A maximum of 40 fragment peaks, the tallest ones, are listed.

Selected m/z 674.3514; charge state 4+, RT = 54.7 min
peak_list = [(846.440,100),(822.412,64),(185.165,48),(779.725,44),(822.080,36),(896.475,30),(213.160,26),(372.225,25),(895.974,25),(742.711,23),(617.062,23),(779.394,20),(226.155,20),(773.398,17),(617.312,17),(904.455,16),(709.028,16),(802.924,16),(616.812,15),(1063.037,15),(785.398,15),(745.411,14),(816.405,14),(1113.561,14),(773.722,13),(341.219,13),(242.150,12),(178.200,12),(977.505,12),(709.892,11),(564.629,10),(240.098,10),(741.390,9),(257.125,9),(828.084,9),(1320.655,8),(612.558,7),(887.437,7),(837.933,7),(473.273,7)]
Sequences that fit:
  VLQQTGNYVSDAFNRAKETVTPKQ (prob. 0.99)
Elemental formula: C117H188N34O39 | Calculated monoisotopic mass: 2693.3773 Da | Precursor mass error: -0.3 ppm | Cleavages seen: 12 of 23 | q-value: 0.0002 | Protein: Uncharacterized protein (LOC112289950, A9SU25)
Explained peaks: 185.165 is a2, 213.160 is b2, 226.155 is PK internal, 242.150 is LQ internal, 257.125 is QQ internal, 341.219 is b3, 372.225 is y3, 473.273 is y4, 564.629 is y15^3, 709.028 is y19^3, 709.892 is y12^2, 741.390 is b7, 742.711 is y20^3, 745.411 is y13^2, 785.398 is y21^3, 802.924 is y14^2, 828.084 is y22^3, 837.933 is y15-17^2, 846.440 is y15^2, 895.974 is y16^2, 896.475 is y16^2 M+1, 904.455 is b8, 977.505 is y17^2, 1063.037 is y19^2, 1113.561 is y20^2

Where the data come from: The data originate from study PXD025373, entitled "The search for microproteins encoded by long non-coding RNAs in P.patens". The sample material stems from Physcomitrium patens. Sample details: material: gametophore; extract: endogenous peptides. No digest: the peptides were measured without adding a protease. Instrument: Q Exactive HF; fragmentation: HCD.